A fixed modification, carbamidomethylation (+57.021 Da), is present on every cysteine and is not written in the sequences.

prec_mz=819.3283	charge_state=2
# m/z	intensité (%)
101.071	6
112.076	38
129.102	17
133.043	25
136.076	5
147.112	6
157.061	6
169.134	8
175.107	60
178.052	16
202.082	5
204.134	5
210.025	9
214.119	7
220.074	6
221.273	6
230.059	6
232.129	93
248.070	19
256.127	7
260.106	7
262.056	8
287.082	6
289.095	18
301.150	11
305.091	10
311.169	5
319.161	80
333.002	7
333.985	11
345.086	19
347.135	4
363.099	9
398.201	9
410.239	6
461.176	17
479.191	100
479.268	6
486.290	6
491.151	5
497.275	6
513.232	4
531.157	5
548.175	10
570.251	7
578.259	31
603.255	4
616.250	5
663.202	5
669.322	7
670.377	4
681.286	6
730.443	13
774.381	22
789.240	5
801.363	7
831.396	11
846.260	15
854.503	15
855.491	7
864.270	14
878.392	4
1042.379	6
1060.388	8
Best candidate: DSCQGDSGGPVVCSGK(fo)
Estimated confidence: highly likely
Theoretical neutral mass: 1636.6457 Da
Share of listed intensity explained: 71%
Bond coverage: 11 of 15
Source protein: Serine protease 1 (PRSS1, P00760)
Taxon: Bos taurus
Measured neutral mass: 1636.642 Da
Fragment assignments: y(1) = 175.11, y(2) = 232.13, y(3) = 319.16, y(4) = 479.19, y(5) = 578.26, y(7) = 774.38, y(8) = 831.40, b(3) = 363.10, b(4) = 491.15, b(5) = 548.18, b(6) = 663.20, b(9) = 864.27, b(11) = 1060.39, y(2)-H2O = 214.12, y(3)-H2O = 301.15, y(4)-H2O = 461.18, b(3)-H2O = 345.09, b(8)-H2O = 789.24, b(9)-H2O = 846.26, b(11)-H2O = 1042.38, internal SGG = 202.08, internal SC-CO = 220.07, internal SC-H2O = 230.06, internal SC = 248.07, internal VC = 260.11, internal CSG-H2O = 287.08, internal CQ = 289.10, internal CSG = 305.09, internal GGPV = 311.17, internal VCS = 347.14, imm Q = 101.07, imm C(cam) = 133.04

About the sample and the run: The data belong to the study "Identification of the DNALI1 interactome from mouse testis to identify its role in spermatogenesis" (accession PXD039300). Biological source: Mus musculus. Enzyme: trypsin. Multiply charged fragments may be listed at their singly charged m/z, since the data were charge-deconvoluted.